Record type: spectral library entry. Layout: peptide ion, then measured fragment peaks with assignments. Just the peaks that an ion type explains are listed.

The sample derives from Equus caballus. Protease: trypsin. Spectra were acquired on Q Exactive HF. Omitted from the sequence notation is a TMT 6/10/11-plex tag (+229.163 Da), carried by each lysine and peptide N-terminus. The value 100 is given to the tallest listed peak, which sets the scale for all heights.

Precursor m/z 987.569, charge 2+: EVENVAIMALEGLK
(230.170; 94) [whole tag]
(316.168; 7) [int AIM]
(331.217; 32) [a1+]
(359.212; 91) [b1+]
(376.275; 67) [y1+]
(430.286; 19) [a2+]
(458.280; 39) [b2+]
(489.359; 17) [y2+]
(546.381; 71) [y3+]
(559.328; 13) [a3+]
(587.323; 57) [b3+]
(657.412; 7) [y4-H2O+]
(673.371; 17) [a4+]
(675.423; 31) [y4+]
(701.366; 100) [b4+]
(772.439; 29) [a5+]
(788.507; 25) [y5+]
(800.434; 69) [b5+]
(854.445; 6) [b6-NH3+]
(859.544; 27) [y6+]
(871.471; 98) [b6+]
(956.561; 6) [a7+]
(979.060; 6) [parent-NH3++]
(984.555; 49) [b7+]
(990.584; 36) [y7+]
(1103.669; 18) [y8+]
(1115.596; 25) [b8+]
(1174.706; 27) [y9+]
(1186.633; 20) [b9+]
(1273.773; 5) [y10+]
(1299.718; 5) [b10+]
(1387.818; 6) [y11+]
(1428.759; 6) [b11+]
Reliability: 99%

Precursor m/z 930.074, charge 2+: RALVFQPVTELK
(230.170; 100) [whole tag]
(376.275; 60) [y1+]
(386.271; 16) [b1+]
(440.281; 13) [b2-NH3+]
(472.797; 6) [b6++]
(489.359; 36) [y2+]
(553.365; 26) [b3-NH3+]
(618.402; 12) [y3+]
(641.465; 7) [a4+]
(652.434; 26) [b4-NH3+]
(669.460; 7) [b4+]
(719.449; 21) [y4+]
(788.534; 7) [a5+]
(799.502; 14) [b5-NH3+]
(816.529; 13) [b5+]
(915.571; 40) [y6+]
(921.073; 6) [parent-H2O++]
(921.568; 37) [parent-NH3++]
(927.561; 22) [b6-NH3+]
(944.587; 16) [b6+]
(1190.697; 9) [y8+]
(1342.803; 10) [a10+]
(1370.799; 15) [b10+]
(1455.888; 6) [y11-H2O+]
Reliability: 99%

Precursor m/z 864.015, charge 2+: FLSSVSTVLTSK
(120.081; 9) [imm(F)]
(230.170; 100) [whole tag]
(349.243; 13) [a1+]
(376.275; 28) [y1+]
(377.238; 31) [b1+]
(463.308; 15) [y2+]
(490.320; 40) [b2+]
(564.356; 18) [y3+]
(577.356; 12) [b3+]
(619.360; 12) [y10++]
(646.377; 7) [b4-H2O+]
(664.387; 17) [b4+]
(677.440; 15) [y4+]
(763.456; 9) [b5+]
(776.508; 6) [y5+]
(850.489; 10) [b6+]
(933.525; 10) [b7-H2O+]
(951.534; 8) [b7+]
(964.588; 10) [y7+]
(1032.593; 7) [b8-H2O+]
(1050.604; 7) [b8+]
Reliability: 99%

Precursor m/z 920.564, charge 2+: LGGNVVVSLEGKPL
(211.144; 5) [y2-H2O+]
(229.155; 4) [y2+]
(230.170; 100) [whole tag]
(315.259; 12) [a1+]
(343.254; 15) [b1+]
(400.275; 6) [b2+]
(415.286; 7) [int GK]
(457.297; 5) [b3+]
(543.345; 5) [a4+]
(571.340; 23) [b4+]
(642.413; 14) [a5+]
(643.435; 11) [y4+]
(670.408; 22) [b5+]
(769.477; 23) [b6+]
(772.476; 5) [y5+]
(806.495; 17) [b12++]
(868.545; 14) [b7+]
(955.577; 9) [b8+]
(972.592; 8) [y7+]
(1071.661; 5) [y8+]
(1197.704; 7) [b10+]
Reliability: 99%